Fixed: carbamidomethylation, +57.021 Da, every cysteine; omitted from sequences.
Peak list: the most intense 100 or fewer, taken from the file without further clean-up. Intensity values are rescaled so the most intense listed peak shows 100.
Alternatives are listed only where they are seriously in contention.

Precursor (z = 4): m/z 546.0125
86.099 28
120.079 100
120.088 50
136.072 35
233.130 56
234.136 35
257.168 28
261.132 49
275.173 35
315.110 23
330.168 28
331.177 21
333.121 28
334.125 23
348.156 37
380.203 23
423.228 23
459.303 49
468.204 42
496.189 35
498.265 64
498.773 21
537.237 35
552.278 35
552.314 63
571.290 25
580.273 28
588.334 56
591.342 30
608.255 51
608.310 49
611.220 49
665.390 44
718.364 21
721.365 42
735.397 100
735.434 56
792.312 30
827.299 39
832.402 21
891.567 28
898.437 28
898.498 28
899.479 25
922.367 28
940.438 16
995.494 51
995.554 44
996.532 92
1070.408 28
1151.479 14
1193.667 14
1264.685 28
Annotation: 86.10: Imm-L/I, 120.08: Imm-F, 275.17: y(2), 315.11: b(3)-H2O, 330.17: internal-TDL, 333.12: b(3), 348.16: internal-FEA, 459.30: y(4), 496.19: b(4), 498.27: y(8) 2+, 537.24: internal-PYFE, 588.33: y(5), 611.22: b(5), 718.36: y(6)-NH3, 735.40: y(6), 827.30: b(7), 922.37: b(8)-H2O, 1070.41: b(9)-NH3
Sequence: MSNYDTDLFVPYFEAIQK [0.90]
Mods: none
Chemical formula: C101H145N21O31S
Precursor error: +3.3 ppm
Bond coverage: 9 of 17
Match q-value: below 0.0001
Protein's organism: Homo sapiens
Precursor neutral mass: 2180.021 Da

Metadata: The biological source of the sample is Homo sapiens. The sample: strain: 585A1 induced pluripotent stem cell line; material: cells. The digest was prepared with trypsin. Tandem mass spectra were obtained on TripleTOF 5600.